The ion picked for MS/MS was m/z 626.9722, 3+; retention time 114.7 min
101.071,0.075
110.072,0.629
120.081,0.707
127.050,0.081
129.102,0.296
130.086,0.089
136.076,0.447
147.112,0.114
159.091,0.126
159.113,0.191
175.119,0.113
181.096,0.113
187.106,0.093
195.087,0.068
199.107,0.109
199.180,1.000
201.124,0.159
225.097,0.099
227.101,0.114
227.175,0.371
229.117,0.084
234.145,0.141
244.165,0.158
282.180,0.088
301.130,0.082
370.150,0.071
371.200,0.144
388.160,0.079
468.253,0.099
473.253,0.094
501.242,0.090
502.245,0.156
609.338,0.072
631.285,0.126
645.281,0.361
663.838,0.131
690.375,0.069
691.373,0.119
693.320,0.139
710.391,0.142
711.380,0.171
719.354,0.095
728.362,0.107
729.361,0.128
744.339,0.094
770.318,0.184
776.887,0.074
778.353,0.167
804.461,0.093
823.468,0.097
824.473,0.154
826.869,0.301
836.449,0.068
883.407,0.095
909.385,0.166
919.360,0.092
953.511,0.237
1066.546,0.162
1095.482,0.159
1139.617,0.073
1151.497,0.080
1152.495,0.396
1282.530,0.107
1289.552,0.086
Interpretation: LLLSYHGWMFEMHSK [secure]
Modifications: none
Theoretical neutral mass: 1877.8957 Da
Cleavages seen: 13 of 14
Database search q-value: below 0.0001
Neutral mass: 1877.895 Da
Order taken from the database: S4-Y5
Fragment annotation:
y1+ +K 147.11
y2+ +S 234.15
y3+ +H 371.20
y4+ +M 502.25
y5+ +E 631.29
y6+ +F 778.35
y7+ +M 909.39
y8+ +W 1095.48
y9+ +G 1152.50
y10+ +H 1289.55
y10++ 645.28
y12++ +SY 770.32
y13++ +L 826.87
y14++ +L 883.41
b2+ +LL 227.18
y1-H2O+ 129.10
y1-NH3+ 130.09
a2+ 199.18
int(HG) 195.09
int(LS) 201.12
int(HS) 225.10
int(YH) 301.13
int(SYH-H2O) 370.15
int(SYH) 388.16
int(LSYH) 501.24
immonium H 110.07
immonium F 120.08
immonium Y 136.08
immonium W 159.09

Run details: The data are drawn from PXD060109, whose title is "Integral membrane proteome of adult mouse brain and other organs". The sample was taken from Mus musculus. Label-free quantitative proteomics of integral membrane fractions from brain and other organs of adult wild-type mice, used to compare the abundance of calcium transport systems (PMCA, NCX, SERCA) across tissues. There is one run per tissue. The sample: genotype: wild type; material: heart; extract: integral membrane fraction (carbonate-extracted); time: adult. The digestion used trypsin.